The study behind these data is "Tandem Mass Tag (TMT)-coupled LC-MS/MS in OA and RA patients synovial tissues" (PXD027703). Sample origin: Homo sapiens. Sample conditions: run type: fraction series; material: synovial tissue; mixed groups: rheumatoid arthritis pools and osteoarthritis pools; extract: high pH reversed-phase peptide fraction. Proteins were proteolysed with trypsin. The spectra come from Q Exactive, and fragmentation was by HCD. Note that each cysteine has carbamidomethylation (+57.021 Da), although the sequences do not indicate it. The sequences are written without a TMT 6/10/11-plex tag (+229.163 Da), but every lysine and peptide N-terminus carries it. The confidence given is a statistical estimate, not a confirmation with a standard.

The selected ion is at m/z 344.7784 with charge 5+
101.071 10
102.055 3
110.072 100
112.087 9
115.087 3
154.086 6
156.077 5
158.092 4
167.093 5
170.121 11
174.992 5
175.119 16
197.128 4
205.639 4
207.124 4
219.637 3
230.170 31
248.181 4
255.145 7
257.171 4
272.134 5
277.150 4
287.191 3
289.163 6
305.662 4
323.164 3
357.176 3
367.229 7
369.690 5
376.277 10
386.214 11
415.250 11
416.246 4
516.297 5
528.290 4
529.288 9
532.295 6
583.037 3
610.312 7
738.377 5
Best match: HQDQPHHQPPNR, 99%
Chemical formula: C70[13C]4H111N26[15N]O21; Precursor error: +0.2 ppm; Protein's organism: Homo sapiens; Residues whose order the peaks leave open: Q2-D3, P5-P9
Fragment matches:
m/z 101.07: immonium Q
m/z 110.07: immonium H
m/z 112.09: immonium R-NH3
m/z 158.09: y1-NH3
m/z 175.12: y1
m/z 230.17: whole tag
m/z 272.13: y2-NH3
m/z 289.16: y2
m/z 305.66: b3 2+
m/z 367.23: b1
m/z 369.69: b4 2+
m/z 386.21: y3
m/z 610.31: b3
m/z 738.38: b4